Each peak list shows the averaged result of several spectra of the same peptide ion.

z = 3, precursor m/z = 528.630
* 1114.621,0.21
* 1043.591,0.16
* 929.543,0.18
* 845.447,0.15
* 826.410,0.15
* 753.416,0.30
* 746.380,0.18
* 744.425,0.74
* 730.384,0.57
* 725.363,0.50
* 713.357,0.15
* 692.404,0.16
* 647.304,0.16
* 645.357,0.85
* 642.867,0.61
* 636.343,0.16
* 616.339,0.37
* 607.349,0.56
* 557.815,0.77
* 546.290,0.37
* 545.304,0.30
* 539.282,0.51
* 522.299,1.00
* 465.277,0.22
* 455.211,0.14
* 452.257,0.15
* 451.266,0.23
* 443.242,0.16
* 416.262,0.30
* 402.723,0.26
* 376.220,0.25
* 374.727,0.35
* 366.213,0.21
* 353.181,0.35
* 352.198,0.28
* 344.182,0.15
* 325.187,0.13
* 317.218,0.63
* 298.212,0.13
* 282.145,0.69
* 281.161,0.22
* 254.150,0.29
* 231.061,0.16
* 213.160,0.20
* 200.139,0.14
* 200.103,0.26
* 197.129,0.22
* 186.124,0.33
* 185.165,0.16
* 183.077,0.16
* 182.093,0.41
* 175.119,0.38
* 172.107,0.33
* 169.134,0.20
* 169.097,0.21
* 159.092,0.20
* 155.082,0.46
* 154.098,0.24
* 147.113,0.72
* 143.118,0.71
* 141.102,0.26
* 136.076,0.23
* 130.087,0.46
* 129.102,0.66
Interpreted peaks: 147.11 -> y1 +K, 317.22 -> y3 +GI, 546.29 -> y5 +ND, 645.36 -> y6 +V, 744.43 -> y7 +V, 200.10 -> b2 +QA, 129.10 -> y1-H2O, 130.09 -> y1-NH3, 182.09 -> b2-H2O, 183.08 -> b2-NH3, 281.16 -> b3-H2O, 282.15 -> b3-NH3, 352.20 -> b4-H2O, 353.18 -> b4-NH3, 451.27 -> b5-H2O, 522.30 -> b6-H2O, 636.34 -> b7-H2O, 172.11 -> a2
Peptide call: QAVAVANK[+58.0055]VVNDGIK
Reliability: 90%
Elemental formula: C68H118N20O23
Calculated mass: 1582.8679 Da
Matched intensity: 40%
Cleavages seen: 6 of 14
Order taken from the database: Q1-A2, V3-K8, N11-D12, G13-I14

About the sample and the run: This one is from Escherichia coli. How were the ions fragmented? By HCD.